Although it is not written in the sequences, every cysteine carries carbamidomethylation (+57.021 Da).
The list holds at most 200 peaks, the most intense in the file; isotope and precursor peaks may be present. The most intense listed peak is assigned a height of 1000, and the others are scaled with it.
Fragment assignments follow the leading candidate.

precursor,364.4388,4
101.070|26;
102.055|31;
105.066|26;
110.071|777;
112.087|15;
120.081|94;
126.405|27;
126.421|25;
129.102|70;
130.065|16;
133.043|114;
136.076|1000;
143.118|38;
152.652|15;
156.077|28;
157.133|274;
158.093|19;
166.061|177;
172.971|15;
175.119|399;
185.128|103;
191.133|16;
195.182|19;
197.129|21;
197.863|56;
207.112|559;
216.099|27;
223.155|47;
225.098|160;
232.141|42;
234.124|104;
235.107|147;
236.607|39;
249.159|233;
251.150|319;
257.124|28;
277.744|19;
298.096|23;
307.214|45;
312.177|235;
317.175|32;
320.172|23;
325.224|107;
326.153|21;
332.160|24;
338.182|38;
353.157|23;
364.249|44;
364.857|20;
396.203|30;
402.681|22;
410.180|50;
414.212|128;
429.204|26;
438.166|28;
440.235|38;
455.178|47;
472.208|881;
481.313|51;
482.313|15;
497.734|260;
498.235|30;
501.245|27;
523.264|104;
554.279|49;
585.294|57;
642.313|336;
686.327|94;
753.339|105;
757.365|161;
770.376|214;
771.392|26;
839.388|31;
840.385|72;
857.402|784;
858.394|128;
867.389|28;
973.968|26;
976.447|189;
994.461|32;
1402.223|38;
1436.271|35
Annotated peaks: 136.076 imm(Y), 472.208 y(3), 857.402 y(7), 110.071 imm(H), 207.112 int(AY-CO), 175.119 y(1), 642.313 y(5), 251.150 int(IH), 157.133 a(2), 497.734 y(8)++, 312.177 y(2), 770.376 y(6), 976.447 y(8)-H2O, 225.098 int(HS), 235.107 int(AY), 414.212 int(YIH), 133.043 imm(C(cam)), 753.339 y(6)-NH3, 185.128 b(2), 585.294 y(4), 410.180 int(HSQG), 554.279 y(9)++, 223.155 int(IH-CO), 455.178 y(3)-NH3, 236.607 y(3)++, 338.182 int(IHS), 994.461 y(8), 839.388 y(7)-H2O, 498.235 y(8)++ isotope, 216.099 int(SQ), 501.245 int(YIHS), 429.204 y(7)++, 101.070 imm(Q), 332.160 y(8)+++, 298.096 int(CH), 353.157 int(HSQ), 320.172 int(IHS-H2O), 158.093 y(1)-NH3, 112.087 imm(R-NH3)
Shortlist:
1. LAYIHSQGICHR (confidence 99%)
PTMs: only the fixed ones
Formula: C63H99N21O17S
Theoretical neutral mass: 1453.7249 Da
Explained intensity: 77%
Backbone bonds with an ion: 10 of 11
Protein: Protein kinase domain-containing protein (SMACR_04408, A0A8S8ZN98)
Organism: Sordaria macrospora
Observed mass: 1453.726 Da
Order not fixed by the main ion series: L1-A2

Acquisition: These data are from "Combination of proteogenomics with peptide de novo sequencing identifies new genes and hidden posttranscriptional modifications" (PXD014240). The biological material was derived from Sordaria macrospora. Sample details: strain: R19027 (wild type); genotype: wild type; genome: PRJNA391581; material: mycelium; time: 7 days; medium: BMM liquid medium; method: trypsin digestion, pH 8. The protease used was trypsin.